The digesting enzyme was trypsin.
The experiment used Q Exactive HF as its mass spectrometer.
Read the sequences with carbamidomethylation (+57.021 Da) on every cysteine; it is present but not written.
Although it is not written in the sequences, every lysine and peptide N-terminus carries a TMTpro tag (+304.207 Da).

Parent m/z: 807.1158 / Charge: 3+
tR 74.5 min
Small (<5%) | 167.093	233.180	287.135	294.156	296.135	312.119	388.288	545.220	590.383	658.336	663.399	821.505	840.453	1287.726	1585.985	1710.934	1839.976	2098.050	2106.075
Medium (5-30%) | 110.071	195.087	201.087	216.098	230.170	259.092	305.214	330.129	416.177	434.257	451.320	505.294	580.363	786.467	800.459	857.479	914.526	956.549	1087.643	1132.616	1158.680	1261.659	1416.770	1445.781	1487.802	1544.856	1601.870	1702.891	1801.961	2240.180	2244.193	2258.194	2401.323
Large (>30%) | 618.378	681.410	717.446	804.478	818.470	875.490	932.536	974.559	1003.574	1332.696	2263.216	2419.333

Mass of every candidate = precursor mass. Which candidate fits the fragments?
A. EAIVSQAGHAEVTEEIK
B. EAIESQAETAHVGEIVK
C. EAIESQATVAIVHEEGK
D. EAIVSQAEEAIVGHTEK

Select D (EAIVSQAEEAIVGHTEK). Counting the matched b and y ions gives 12 for A, 5 for B, 5 for C and 27 for D.

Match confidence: very strong
Peak assignments: 110.07 immonium H, 167.09 int. GH-28, 195.09 int. GH, 201.09 int. AE, 216.10 int. SQ, 259.09 int. EE, 287.14 int. SQA, 294.16 int. VGH, 296.14 int. GHT, 305.21 cleaved tag, 312.12 int. AEE-18, 330.13 int. AEE, 416.18 int. SQAE, 434.26 b1, 451.32 y1, 505.29 b2, 580.36 y2, 590.38 a3, 618.38 b3, 663.40 y3-18, 681.41 y3, 717.45 b4, 786.47 b5-18, 800.46 y4-18, 804.48 b5, 818.47 y4, 857.48 y5-18, 875.49 y5, 914.53 b6-18, 932.54 b6, 956.55 y6-18, 974.56 y6, 1003.57 b7, 1087.64 y7, 1132.62 b8, 1158.68 y8, 1261.66 b9, 1287.73 y9, 1332.70 b10, 1416.77 y10, 1445.78 b11, 1487.80 y11, 1544.86 b12, 1601.87 b13, 1702.89 y13, 1801.96 y14, 1839.98 b15, 2419.33 precursor